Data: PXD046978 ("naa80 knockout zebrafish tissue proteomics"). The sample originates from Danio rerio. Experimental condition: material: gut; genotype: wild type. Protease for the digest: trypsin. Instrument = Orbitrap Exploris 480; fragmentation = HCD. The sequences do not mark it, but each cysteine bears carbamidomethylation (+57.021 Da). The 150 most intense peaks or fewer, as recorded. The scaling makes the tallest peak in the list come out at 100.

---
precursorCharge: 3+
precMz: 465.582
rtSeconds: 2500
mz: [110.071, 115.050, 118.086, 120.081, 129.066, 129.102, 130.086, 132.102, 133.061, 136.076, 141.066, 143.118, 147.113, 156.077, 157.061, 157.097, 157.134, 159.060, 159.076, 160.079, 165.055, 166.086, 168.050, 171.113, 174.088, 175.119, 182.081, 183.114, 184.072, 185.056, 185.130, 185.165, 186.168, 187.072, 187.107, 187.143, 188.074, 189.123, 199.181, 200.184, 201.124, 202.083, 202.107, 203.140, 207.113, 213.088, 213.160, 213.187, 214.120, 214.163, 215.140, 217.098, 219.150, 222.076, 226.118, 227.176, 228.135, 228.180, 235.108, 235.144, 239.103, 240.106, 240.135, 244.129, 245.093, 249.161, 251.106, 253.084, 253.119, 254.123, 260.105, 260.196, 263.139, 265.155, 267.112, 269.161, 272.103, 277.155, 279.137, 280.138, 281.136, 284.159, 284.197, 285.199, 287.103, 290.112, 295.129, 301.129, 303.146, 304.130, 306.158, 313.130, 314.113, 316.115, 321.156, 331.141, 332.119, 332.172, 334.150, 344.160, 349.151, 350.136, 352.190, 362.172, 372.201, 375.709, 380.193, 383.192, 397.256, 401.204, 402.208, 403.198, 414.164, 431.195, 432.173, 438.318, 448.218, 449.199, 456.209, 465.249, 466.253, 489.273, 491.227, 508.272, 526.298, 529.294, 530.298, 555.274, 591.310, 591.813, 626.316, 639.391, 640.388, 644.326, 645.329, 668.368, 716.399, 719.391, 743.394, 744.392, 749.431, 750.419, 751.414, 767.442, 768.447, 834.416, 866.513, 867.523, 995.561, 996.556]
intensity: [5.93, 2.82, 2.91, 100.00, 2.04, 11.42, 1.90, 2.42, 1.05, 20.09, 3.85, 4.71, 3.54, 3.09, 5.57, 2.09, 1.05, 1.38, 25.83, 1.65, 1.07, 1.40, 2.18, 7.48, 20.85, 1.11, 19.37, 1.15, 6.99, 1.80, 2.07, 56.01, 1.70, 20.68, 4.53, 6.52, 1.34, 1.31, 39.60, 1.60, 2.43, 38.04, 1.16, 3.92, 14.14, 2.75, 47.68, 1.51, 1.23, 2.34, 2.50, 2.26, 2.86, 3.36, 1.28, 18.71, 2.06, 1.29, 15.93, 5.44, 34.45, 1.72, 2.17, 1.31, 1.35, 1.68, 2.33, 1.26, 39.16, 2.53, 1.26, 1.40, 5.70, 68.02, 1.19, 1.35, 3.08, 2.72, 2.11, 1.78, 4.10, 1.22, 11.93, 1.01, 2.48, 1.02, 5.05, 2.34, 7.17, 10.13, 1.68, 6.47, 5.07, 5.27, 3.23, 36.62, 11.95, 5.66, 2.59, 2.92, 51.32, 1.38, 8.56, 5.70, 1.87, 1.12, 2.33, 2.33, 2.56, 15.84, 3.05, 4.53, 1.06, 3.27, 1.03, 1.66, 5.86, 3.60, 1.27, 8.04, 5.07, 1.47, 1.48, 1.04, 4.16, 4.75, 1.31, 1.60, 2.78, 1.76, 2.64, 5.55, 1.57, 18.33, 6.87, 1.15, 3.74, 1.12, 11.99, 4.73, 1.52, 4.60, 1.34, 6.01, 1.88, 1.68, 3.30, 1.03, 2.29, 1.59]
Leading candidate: GGVGEEVQIEHIK (prob. 90%)
Calculated monoisotopic mass: 1393.7201 Da; Bond coverage: 10 of 12; Measured neutral mass: 1393.724 Da; Termini: one end was not made by the enzyme; Order not fixed by the main ion series: G4-E5
Explained peaks: 129.102 y1-H2O, 767.442 y6, 110.071 imm H, 639.391 y5, 750.419 y6-NH3, 526.298 y4, 147.113 y1, 866.513 y7, 115.050 b2, 591.310 y10(2+), 397.256 y3, 995.561 y8, 130.086 y1-NH3, 768.447 y6+i, 591.813 y10(2+)+i, 996.556 y8+i, 640.388 y5+i, 749.431 y6-H2O, 489.273 y8-H2O(2+), 260.196 y2, 214.120 b3, 375.709 y6-NH3(2+), 867.523 y7+i